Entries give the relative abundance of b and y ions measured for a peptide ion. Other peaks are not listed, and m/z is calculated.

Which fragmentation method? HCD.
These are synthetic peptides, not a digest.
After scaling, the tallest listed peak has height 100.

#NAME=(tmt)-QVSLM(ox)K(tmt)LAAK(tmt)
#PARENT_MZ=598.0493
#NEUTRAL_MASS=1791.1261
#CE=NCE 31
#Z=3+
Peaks
mz[358.229]=100 [b1]
mz[717.960]=91 [y9(2+)]
mz[518.350]=71 [y3]
mz[668.425]=66 [y8(2+)]
mz[637.899]=59 [b7(2+)]
mz[376.276]=48 [y1]
mz[673.418]=48 [b8(2+)]
mz[447.313]=42 [y2]
mz[631.434]=41 [y4]
mz[581.357]=40 [b6(2+)]
mz[457.297]=36 [b2]
mz[494.850]=35 [y5(2+)]
mz[568.367]=31 [y6(2+)]
mz[544.329]=23 [b3]
mz[708.936]=22 [b9(2+)]
mz[657.413]=19 [b4]
mz[624.909]=15 [y7(2+)]
mz[804.449]=6 [b5]
mz[1416.865]=5 [b9]
mz[988.692]=3 [y5]

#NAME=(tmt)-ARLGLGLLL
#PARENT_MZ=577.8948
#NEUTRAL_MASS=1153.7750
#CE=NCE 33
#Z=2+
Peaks
mz[512.347]=100 [b8(2+)]
mz[455.805]=53 [b7(2+)]
mz[245.186]=29 [y2]
mz[910.604]=22 [b7]
mz[399.263]=8 [b6(2+)]
mz[797.519]=6 [b6]
mz[132.102]=5 [y1]
mz[1023.688]=4 [b8]
mz[370.753]=3 [b5(2+)]
mz[570.393]=3 [b3]
mz[314.211]=2 [b4(2+)]
mz[415.292]=2 [y4]
mz[740.498]=2 [b5]
mz[854.582]=2 [y8]
mz[301.207]=1 [b1]
mz[457.308]=1 [b2]
mz[627.414]=1 [b4]

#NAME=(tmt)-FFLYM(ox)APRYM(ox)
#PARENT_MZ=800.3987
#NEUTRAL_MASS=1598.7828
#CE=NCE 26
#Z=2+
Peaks
mz[377.239]=100 [b1]
mz[524.307]=67 [b2]
mz[637.391]=67 [b3]
mz[582.270]=33 [y4]

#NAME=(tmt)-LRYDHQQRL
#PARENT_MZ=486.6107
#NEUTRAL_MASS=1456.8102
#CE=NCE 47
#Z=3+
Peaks
mz[389.226]=100 [b4(2+)]
mz[250.181]=36 [b2(2+)]
mz[681.379]=29 [y5]
mz[343.254]=26 [b1]
mz[544.320]=17 [y4]
mz[457.756]=14 [b5(2+)]
mz[288.203]=13 [y2]
mz[416.262]=13 [y3]
mz[777.446]=10 [b4]
mz[521.785]=7 [b6(2+)]
mz[585.815]=5 [b7(2+)]
mz[959.469]=5 [y7]
mz[132.102]=3 [y1]
mz[331.713]=3 [b3(2+)]
mz[662.419]=3 [b3]
mz[796.406]=3 [y6]
mz[914.505]=3 [b5]

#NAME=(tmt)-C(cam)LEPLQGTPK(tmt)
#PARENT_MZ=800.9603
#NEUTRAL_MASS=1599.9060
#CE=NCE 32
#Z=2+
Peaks
mz[632.328]=100 [b3]
mz[473.328]=98 [y2]
mz[969.593]=76 [y7]
mz[390.201]=41 [b1]
mz[631.398]=32 [y4]
mz[503.285]=28 [b2]
mz[1128.592]=28 [b8]
mz[376.276]=16 [y1]
mz[842.464]=14 [b5]
mz[1098.636]=14 [y8]
mz[1027.544]=13 [b7]
mz[759.456]=11 [y5]
mz[1211.720]=9 [y9]
mz[729.380]=8 [b4]
mz[574.376]=6 [y3]
mz[872.540]=5 [y6]

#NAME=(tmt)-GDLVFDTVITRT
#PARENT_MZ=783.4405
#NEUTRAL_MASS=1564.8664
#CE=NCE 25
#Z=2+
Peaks
mz[690.414]=100 [y6]
mz[876.466]=71 [b6]
mz[723.911]=48 [b11(2+)]
mz[402.219]=47 [b2]
mz[761.440]=38 [b5]
mz[1164.662]=17 [y10]
mz[614.371]=16 [b4]
mz[952.510]=11 [y8]
mz[515.303]=10 [b3]
mz[1076.583]=8 [b8]
mz[377.214]=5 [y3]
mz[403.224]=4 [y7(2+)]
mz[490.298]=4 [y4]
mz[287.192]=3 [b1]
mz[589.367]=3 [y5]
mz[977.514]=3 [b7]
mz[276.167]=2 [y2]

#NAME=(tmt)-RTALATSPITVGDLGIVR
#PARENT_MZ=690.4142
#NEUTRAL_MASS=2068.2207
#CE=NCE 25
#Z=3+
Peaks
mz[570.851]=100 [b9(2+)]
mz[756.933]=72 [b13(2+)]
mz[729.425]=71 [y7]
mz[929.541]=63 [y9]
mz[621.374]=59 [b10(2+)]
mz[465.782]=56 [b7(2+)]
mz[930.557]=51 [b7]
mz[570.343]=48 [y11(2+)]
mz[557.377]=47 [y5]
mz[670.909]=40 [b11(2+)]
mz[828.494]=32 [y8]
mz[1139.678]=23 [y11]
mz[1140.694]=19 [b9]
mz[672.404]=14 [y6]
mz[699.419]=14 [b12(2+)]
mz[1042.625]=12 [y10]
mz[422.266]=11 [b6(2+)]
mz[444.293]=11 [y4]
mz[514.309]=11 [b8(2+)]
mz[175.119]=9 [y1]
mz[813.475]=9 [b14(2+)]
mz[843.525]=9 [b6]
mz[841.986]=8 [b15(2+)]
mz[613.859]=7 [y12(2+)]
mz[898.528]=7 [b16(2+)]
mz[465.274]=6 [y9(2+)]
mz[842.486]=6 [y17(2+)]
mz[948.062]=6 [b17(2+)]
mz[371.742]=5 [b5(2+)]
mz[742.477]=4 [b5]
mz[274.187]=3 [y2]
mz[414.751]=3 [y8(2+)]
mz[756.443]=3 [y15(2+)]
mz[1226.710]=3 [y12]
mz[1241.741]=2 [b10]
mz[244.163]=1 [b2(2+)]
mz[336.224]=1 [b4(2+)]
mz[387.271]=1 [y3]
mz[1327.758]=1 [y13]

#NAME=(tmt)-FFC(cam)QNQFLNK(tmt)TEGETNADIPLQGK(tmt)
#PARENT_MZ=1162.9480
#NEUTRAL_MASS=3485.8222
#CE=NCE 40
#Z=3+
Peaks
mz[771.493]=100 [y5]
mz[433.297]=38 [y2]
mz[561.356]=33 [y3]
mz[377.239]=32 [b1]
mz[376.276]=27 [y1]
mz[884.577]=23 [y6]
mz[1054.498]=20 [b6]
mz[524.307]=17 [b2]
mz[1302.134]=16 [b18(2+)]
mz[1201.566]=15 [b7]
mz[684.338]=14 [b3]
mz[812.396]=12 [b4]
mz[926.439]=12 [b5]
mz[674.440]=10 [y4]
mz[893.479]=10 [b10(2+)]
mz[999.604]=9 [y7]
mz[1101.556]=8 [b14(2+)]
mz[1428.693]=7 [b9]
mz[1314.650]=6 [b8]
mz[1070.641]=5 [y8]

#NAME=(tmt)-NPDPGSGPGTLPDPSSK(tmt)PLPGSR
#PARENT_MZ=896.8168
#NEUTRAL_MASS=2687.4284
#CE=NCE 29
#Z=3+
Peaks
mz[627.872]=100 [y10(2+)]
mz[556.293]=38 [b3]
mz[1254.737]=23 [y10]
mz[1434.706]=20 [b13]
mz[1067.079]=18 [y20(2+)]
mz[344.213]=14 [b1]
mz[1466.816]=12 [y12]
mz[854.421]=9 [b7]
mz[626.362]=7 [y6]
mz[733.912]=7 [y12(2+)]
mz[175.119]=5 [y1]
mz[416.225]=5 [y4]
mz[797.399]=5 [b6]
mz[1109.542]=5 [b10]
mz[710.367]=4 [b5]
mz[1173.119]=4 [y22(2+)]
mz[1222.627]=4 [b11]
mz[918.015]=2 [y16(2+)]
mz[1018.552]=2 [y19(2+)]

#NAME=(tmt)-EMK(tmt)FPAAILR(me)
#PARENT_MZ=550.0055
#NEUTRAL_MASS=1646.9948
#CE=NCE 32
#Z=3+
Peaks
mz[617.357]=100 [b7(2+)]
mz[673.899]=95 [b8(2+)]
mz[189.135]=92 [y1]
mz[730.441]=66 [b9(2+)]
mz[497.793]=57 [b4(2+)]
mz[654.430]=40 [y6]
mz[581.838]=31 [b6(2+)]
mz[424.259]=26 [b3(2+)]
mz[645.402]=26 [y9(2+)]
mz[359.213]=12 [b1]
mz[579.882]=12 [y8(2+)]
mz[801.498]=12 [y7]
mz[327.719]=9 [y6(2+)]
mz[486.340]=5 [y4]
mz[546.320]=5 [b5(2+)]
mz[415.303]=4 [y3]

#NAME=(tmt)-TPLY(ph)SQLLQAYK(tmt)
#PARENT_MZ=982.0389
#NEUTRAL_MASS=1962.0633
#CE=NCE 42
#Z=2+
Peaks
mz[331.218]=100 [b1]
mz[376.276]=68 [y1]
mz[539.339]=53 [y2]
mz[610.376]=51 [y3]
mz[738.435]=31 [y4]
mz[541.355]=29 [b3]
mz[851.519]=27 [y5]
mz[999.475]=17 [b6]
mz[784.384]=12 [b4]
mz[964.603]=10 [y6]
mz[1112.559]=9 [b7]
mz[871.416]=7 [b5]
mz[1179.693]=7 [y8]
mz[428.271]=3 [b2]
mz[1092.661]=3 [y7]
mz[1225.643]=3 [b8]
mz[1353.702]=3 [b9]
mz[1632.860]=2 [y11]

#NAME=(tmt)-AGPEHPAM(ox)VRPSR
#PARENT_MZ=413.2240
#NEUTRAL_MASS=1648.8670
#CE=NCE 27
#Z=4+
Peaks
mz[465.253]=100 [y8(2+)]
mz[584.324]=59 [b4]
mz[361.195]=30 [b5(2+)]
mz[358.229]=14 [b2]
mz[310.504]=11 [y8(3+)]
mz[356.191]=7 [y9(3+)]
mz[533.782]=6 [y9(2+)]
mz[416.727]=5 [y7(2+)]
mz[721.383]=5 [b5]
mz[301.207]=2 [b1]
mz[409.722]=2 [b6(2+)]
mz[450.563]=2 [y12(3+)]
mz[518.758]=2 [b8(2+)]
mz[175.119]=1 [y1]
mz[445.240]=1 [b7(2+)]
mz[455.282]=1 [b3]
mz[598.304]=1 [y10(2+)]

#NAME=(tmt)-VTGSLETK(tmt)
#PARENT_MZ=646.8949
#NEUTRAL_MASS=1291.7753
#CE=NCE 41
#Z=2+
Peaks
mz[477.323]=100 [y2]
mz[329.239]=96 [b1]
mz[376.276]=92 [y1]
mz[964.551]=92 [y7]
mz[574.340]=85 [b4]
mz[816.466]=65 [b6]
mz[863.504]=45 [y6]
mz[606.366]=43 [y3]
mz[687.424]=41 [b5]
mz[487.308]=27 [b3]
mz[719.450]=24 [y4]
mz[430.286]=19 [b2]

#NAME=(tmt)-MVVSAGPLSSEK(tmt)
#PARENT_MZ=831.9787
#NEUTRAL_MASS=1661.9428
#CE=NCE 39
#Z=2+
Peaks
mz[460.279]=100 [b2]
mz[361.211]=99 [b1]
mz[559.348]=55 [b3]
mz[946.541]=44 [y7]
mz[376.276]=43 [y1]
mz[646.380]=43 [b4]
mz[1104.610]=34 [y9]
mz[679.382]=32 [y4]
mz[774.438]=27 [b6]
mz[889.519]=27 [y6]
mz[717.417]=24 [b5]
mz[592.350]=22 [y3]
mz[1203.678]=22 [y10]
mz[1017.578]=17 [y8]
mz[505.318]=16 [y2]
mz[1302.747]=9 [y11]
mz[984.575]=8 [b8]
mz[792.466]=5 [y5]
mz[1071.607]=5 [b9]
mz[871.491]=4 [b7]
mz[1287.682]=3 [b11]
mz[1158.639]=2 [b10]
mz[445.263]=1 [y6(2+)]